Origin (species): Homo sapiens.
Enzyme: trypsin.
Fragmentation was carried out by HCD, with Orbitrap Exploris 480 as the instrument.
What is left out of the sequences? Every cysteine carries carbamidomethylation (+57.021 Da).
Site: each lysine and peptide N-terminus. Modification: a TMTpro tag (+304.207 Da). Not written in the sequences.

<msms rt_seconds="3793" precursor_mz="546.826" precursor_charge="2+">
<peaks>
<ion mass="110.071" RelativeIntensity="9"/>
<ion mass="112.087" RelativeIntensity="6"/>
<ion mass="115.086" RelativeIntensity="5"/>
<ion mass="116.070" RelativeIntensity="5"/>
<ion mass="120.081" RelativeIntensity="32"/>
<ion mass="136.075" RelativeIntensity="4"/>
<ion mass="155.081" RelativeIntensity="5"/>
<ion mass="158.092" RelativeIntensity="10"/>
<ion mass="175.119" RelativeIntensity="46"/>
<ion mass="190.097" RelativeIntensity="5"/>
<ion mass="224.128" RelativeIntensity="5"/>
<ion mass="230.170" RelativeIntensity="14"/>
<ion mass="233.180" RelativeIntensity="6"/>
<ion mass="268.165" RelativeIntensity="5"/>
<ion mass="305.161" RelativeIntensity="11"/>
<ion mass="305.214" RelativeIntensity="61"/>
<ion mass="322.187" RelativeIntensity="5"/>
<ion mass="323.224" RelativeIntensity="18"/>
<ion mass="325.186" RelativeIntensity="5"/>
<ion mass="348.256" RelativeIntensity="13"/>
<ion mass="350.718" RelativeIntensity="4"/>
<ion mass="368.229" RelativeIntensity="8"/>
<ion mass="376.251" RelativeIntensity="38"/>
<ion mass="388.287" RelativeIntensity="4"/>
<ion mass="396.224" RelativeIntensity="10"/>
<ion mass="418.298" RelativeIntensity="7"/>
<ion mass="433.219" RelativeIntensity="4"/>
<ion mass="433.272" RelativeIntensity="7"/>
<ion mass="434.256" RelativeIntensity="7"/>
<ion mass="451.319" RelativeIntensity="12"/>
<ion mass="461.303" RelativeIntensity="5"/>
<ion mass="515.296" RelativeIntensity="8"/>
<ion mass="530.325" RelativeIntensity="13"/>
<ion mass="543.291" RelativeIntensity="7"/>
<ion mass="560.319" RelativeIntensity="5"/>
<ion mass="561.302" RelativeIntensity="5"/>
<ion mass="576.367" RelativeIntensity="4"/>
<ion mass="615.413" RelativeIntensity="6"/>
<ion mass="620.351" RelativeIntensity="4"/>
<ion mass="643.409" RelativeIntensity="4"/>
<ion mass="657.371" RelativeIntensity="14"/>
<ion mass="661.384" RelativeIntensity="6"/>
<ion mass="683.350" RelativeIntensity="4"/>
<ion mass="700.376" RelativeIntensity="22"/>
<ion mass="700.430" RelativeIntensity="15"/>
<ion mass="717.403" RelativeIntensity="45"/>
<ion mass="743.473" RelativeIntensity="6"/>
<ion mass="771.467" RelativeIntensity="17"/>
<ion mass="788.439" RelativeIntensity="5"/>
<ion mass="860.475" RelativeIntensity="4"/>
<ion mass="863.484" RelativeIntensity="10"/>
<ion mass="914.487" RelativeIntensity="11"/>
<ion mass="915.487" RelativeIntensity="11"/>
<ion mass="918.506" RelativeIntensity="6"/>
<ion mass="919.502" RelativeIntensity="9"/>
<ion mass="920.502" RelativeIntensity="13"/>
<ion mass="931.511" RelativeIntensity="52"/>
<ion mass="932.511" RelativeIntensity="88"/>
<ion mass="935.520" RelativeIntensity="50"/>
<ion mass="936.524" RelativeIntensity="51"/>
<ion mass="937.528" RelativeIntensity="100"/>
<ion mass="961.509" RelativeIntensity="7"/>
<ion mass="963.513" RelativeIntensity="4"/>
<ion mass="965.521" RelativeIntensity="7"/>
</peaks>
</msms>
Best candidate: APGLGAFR, very high, 99%
Calculated monoisotopic mass: 1091.6412 Da
Matched intensity: 39%
Protein match: DNA-dependent protein kinase catalytic subunit (PRKDC, P78527)
Protein positions: 3622-3629
Protein's organism: Homo sapiens
Precursor neutral mass: 1091.637 Da
Stretches of unproven order: none
Peak labels:
- y1, 175.119
- y2, 322.187
- y6, 620.351
- y7, 717.403
- b1, 376.251
- b3, 530.325
- b4, 643.409
- b5, 700.430
- b6, 771.467
- y1-NH3, 158.092
- y2-NH3, 305.161
- y4-NH3, 433.219
- y7-NH3, 700.376
- a1, 348.256
- a4, 615.413
- a6, 743.473
- int PGL, 268.165
- int PGLG, 325.186
- int PGLGA, 396.224
- int PGLGAF, 543.291
- Imm-R-NH3, 112.087
- Imm-F, 120.081
- cleaved tag, 305.214